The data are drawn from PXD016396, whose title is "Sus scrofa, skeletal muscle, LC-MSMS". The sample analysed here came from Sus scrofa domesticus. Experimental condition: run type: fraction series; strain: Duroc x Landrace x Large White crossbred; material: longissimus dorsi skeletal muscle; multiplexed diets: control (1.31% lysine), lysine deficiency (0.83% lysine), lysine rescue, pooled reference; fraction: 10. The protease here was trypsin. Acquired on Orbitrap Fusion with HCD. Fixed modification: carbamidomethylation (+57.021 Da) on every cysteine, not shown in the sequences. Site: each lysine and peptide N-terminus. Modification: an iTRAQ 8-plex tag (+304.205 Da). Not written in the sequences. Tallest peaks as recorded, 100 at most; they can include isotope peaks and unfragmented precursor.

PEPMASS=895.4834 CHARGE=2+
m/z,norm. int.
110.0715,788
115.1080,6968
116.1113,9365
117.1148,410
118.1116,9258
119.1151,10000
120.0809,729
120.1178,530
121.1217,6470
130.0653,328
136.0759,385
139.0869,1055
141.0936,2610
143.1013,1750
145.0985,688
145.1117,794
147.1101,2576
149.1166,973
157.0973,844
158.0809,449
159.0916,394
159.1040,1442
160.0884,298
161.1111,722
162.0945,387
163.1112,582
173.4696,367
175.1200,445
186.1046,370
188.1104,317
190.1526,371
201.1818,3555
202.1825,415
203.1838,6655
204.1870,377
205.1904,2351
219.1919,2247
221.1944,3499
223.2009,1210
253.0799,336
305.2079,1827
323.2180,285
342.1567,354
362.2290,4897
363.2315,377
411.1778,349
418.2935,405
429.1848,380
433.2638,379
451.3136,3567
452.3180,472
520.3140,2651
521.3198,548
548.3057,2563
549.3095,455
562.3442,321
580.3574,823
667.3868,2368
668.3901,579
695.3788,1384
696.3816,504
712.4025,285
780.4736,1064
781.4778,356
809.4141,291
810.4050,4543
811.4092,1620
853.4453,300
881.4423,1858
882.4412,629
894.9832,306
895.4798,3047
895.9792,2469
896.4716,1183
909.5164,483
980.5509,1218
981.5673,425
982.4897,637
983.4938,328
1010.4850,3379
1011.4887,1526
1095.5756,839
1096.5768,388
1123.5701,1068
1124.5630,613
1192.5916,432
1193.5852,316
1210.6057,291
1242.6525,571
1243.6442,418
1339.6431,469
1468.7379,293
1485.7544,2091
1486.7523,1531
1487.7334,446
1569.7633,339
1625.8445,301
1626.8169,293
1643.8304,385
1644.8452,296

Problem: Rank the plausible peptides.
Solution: GWFDAELSEK
Match probability: 99%

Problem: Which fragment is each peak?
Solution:
- 115.1080: tag reporter
- 116.1113: tag reporter
- 117.1148: tag reporter
- 118.1116: tag reporter
- 119.1151: tag reporter
- 120.1178: tag reporter
- 121.1217: tag reporter
- 159.0916: Imm-W
- 362.2290: b(1)
- 363.2315: b(1) isotope
- 451.3136: y(1)
- 452.3180: y(1) isotope
- 520.3140: a(2)
- 521.3198: a(2) isotope
- 548.3057: b(2)
- 549.3095: b(2) isotope
- 562.3442: y(2)-H2O
- 580.3574: y(2)
- 667.3868: y(3)
- 668.3901: y(3) isotope
- 695.3788: b(3)
- 696.3816: b(3) isotope
- 780.4736: y(4)
- 781.4778: y(4) isotope
- 810.4050: b(4)
- 811.4092: b(4) isotope
- 853.4453: a(5)
- 881.4423: b(5)
- 882.4412: b(5) isotope
- 895.4798: parent(2+)
- 895.9792: parent(2+) isotope
- 909.5164: y(5)
- 980.5509: y(6)
- 982.4897: a(6)
- 983.4938: a(6) isotope
- 1010.4850: b(6)
- 1011.4887: b(6) isotope
- 1095.5756: y(7)
- 1096.5768: y(7) isotope
- 1123.5701: b(7)
- 1192.5916: b(8)-H2O
- 1193.5852: b(8)-H2O isotope
- 1210.6057: b(8)
- 1242.6525: y(8)
- 1339.6431: b(9)

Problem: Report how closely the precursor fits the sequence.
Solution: A theoretical m/z of 895.4827 puts the error at +0.8 ppm.

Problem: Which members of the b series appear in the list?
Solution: b1, b2, b3, b4, b5, b6, b7, b8 and b9.

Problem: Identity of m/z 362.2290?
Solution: Ion b(1) is the peak at m/z 362.2290: the first residue (G), charge 1+.

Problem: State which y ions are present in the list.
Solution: y1, y2, y3, y4, y5, y6, y7 and y8.